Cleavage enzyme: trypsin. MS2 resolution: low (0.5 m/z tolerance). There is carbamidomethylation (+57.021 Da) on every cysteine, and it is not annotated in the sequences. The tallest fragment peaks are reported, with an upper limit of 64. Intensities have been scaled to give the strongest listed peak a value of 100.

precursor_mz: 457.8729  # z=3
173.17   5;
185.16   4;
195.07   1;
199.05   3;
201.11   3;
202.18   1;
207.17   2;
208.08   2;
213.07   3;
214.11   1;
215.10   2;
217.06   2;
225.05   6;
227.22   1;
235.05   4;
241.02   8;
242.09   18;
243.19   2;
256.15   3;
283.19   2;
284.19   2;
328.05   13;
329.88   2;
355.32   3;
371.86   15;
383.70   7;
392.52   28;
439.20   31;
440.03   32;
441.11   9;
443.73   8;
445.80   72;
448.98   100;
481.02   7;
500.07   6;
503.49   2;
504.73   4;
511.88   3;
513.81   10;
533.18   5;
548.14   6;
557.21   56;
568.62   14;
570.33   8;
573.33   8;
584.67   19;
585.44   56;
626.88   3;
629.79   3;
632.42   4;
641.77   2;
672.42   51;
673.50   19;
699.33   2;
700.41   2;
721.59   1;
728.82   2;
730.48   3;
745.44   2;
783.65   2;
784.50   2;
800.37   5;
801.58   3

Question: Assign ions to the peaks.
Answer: 185.16 (y1) | 241.02 (b2-H2O) | 328.05 (b3-H2O or y5++) | 371.86 (y9+++) | 392.52 (y6++) | 448.98 (y7++) | 513.81 (y8++) | 557.21 (y9++) | 570.33 (b5-H2O) | 585.44 (b10-H2O++) | 784.50 (y6)

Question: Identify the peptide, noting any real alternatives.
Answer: EESELEDAFHR(+10.01) [confident]